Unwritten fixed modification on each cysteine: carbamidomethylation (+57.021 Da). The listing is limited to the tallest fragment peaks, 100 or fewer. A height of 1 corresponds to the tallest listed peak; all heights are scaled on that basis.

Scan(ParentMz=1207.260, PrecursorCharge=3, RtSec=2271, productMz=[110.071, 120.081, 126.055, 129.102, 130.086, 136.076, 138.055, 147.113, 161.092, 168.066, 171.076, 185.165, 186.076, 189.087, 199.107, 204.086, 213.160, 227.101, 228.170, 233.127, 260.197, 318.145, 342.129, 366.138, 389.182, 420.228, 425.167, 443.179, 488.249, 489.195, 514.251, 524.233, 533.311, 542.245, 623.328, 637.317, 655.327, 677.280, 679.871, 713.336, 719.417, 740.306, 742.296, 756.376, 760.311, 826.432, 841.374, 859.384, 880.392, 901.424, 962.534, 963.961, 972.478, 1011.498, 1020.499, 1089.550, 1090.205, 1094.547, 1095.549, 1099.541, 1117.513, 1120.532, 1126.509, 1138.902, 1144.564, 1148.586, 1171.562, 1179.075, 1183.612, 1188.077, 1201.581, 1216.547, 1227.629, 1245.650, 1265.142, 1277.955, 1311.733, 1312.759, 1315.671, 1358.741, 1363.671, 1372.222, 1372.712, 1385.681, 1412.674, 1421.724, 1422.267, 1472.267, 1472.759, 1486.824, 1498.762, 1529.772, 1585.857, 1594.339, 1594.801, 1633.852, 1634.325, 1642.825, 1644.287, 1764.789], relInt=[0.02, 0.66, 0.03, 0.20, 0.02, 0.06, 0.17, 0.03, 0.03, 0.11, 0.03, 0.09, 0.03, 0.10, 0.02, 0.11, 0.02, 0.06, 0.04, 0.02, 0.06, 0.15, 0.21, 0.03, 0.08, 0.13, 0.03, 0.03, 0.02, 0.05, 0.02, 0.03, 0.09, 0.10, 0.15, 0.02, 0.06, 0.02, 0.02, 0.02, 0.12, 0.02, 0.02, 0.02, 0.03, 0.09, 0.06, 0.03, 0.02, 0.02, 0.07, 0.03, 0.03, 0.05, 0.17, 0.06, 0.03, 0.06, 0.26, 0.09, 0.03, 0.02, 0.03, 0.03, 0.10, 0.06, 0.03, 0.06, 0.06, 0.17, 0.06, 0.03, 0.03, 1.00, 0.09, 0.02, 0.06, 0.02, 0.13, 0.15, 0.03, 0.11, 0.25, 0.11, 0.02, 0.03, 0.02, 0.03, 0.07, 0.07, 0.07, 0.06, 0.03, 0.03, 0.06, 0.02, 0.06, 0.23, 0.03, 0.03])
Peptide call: TSFPEDTVITYKCEESFVKIPGEKDSVICLK (probable)
Modified residues: only the fixed ones | Molecular formula: C161H255N37O53S2 | Monoisotopic mass: 3618.7837 Da | Intensity explained: 66% | Cleavages seen: 17 of 30 | Neutral mass: 3618.758 Da | Residues the ladder does not order: T1-S2, P4-E5, T7-I9, K12-V18, G22-E23, K24-D25, S26-V27
Identified fragments: imm(F) = 120.081; y1-H2O = 129.102; y1-NH3 = 130.086; imm(Y) = 136.076; y1 = 147.113; a2 = 161.092; b2-H2O = 171.076; int VI-CO = 185.165; b2 = 189.087; int PE-CO = 199.107; int VI = 213.160; int PE = 227.101; int VK = 228.170; y2 = 260.197; b3-H2O = 318.145; int PED = 342.129; y3 = 420.228; int PEDT = 443.179; int FPED = 489.195; y4 = 533.311; int PEDTV = 542.245; y11++ = 623.328; int PEDTVI = 655.327; b6 = 677.280; y12++ = 679.871; y6 = 719.417; b7-H2O = 760.311; b8-H2O = 859.384; y8 = 962.534; b9-H2O = 972.478; y28+++ = 1095.549; y10 = 1148.586; b20-H2O++ = 1179.075; y20++ = 1183.612; b20++ = 1188.077; prec-NH3+++ = 1201.581; y11-H2O = 1227.629; y11 = 1245.650; y21++ = 1265.142; y22++ = 1315.671; y12 = 1358.741; y25++ = 1472.267; y25++ iso1 = 1472.759; y13 = 1486.824; y26++ = 1529.772; y28-NH3++ = 1634.325; y28++ = 1642.825

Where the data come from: Species sampled: Homo sapiens. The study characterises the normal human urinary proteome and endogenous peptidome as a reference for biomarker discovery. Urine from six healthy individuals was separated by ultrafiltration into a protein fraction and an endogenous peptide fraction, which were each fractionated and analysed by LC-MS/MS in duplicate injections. Fragmented by HCD.